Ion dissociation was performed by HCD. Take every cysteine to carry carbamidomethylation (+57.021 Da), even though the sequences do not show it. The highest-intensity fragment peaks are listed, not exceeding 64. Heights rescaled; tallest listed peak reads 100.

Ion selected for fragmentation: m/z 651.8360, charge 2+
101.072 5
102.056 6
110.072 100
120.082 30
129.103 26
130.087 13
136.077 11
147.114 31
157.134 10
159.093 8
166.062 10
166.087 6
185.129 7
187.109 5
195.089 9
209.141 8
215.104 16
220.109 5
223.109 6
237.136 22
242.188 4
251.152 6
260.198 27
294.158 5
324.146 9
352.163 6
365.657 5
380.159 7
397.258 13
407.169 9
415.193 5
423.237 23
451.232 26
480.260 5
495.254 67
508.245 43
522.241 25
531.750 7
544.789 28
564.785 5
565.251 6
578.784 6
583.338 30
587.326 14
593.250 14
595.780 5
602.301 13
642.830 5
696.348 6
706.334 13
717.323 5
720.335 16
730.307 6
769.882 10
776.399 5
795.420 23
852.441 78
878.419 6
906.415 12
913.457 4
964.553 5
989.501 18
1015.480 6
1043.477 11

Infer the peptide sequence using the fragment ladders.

Charge 2+ and m/z 651.8360 put the neutral mass of the precursor at 1301.657 Da.

From a start of water plus a proton (19.018), the y ions read from the C-terminal end:
y1 147.114: +128.096 = K
y2 260.198: +113.084 = L/I
y3 397.258: +137.060 = H
y4 583.338: +186.080 = W
y6 795.420: +212.082 = a gap (could be D + P, in either order)
y7 852.441: +57.021 = G
y8 989.501: +137.060 = H
From: last y ion; to: whole peptide (MH+); difference: 313.16 = residues left unassigned

b fragments, read from the N-terminus, starting with one proton (1.007):
b2 215.104: +214.097 = a gap (could be D + V, in either order)
b4 451.232: +236.128 = a gap (could be H + V, in either order)
b ion 720.335: +269.103 = residues left unassigned
b ion 906.415: +186.080 = W
b ion 1043.477: +137.062 = H
Spacing between the final b ion and MH+ minus water: 241.18 = a gap (could be K + L/I, in either order)

b 215.104 plus y 989.501 differs from the neutral mass plus two protons by 99.07 = V

So far the sequence reads [214.097 Da]VHG[212.082 Da]WHLK, with masses in place of the unread parts. L = Leu or Ile.

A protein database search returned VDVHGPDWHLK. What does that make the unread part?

214.097 Da is VD, whose residues add up to 214.095.
212.082 Da is PD, whose residues add up to 212.080.
Whole peptide: calculated 1301.652 Da, measured 1301.657.

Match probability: 99%
Peak annotations: 110.072 Imm-H, 129.103 y1-H2O+, 130.087 y1-NH3+, 147.114 y1+, 159.093 Imm-W, 187.109 a2+, 195.089 int HG, 209.141 int VH-CO, 215.104 b2+, 237.136 int VH, 242.188 y2-H2O+, 251.152 int HL, 260.198 y2+, 294.158 int VHG, 324.146 int WH, 352.163 int DVH, 397.258 y3+, 407.169 int HGPD, 423.237 a4+, 451.232 b4+, 495.254 y8++, 522.241 b9++, 544.789 y9++, 578.784 b10++, 583.338 y4+, 602.301 y10++, 642.830 precursor-H2O++, 720.335 b7+, 795.420 y6+, 852.441 y7+, 878.419 a8+, 906.415 b8+, 989.501 y8+, 1015.480 a9+, 1043.477 b9+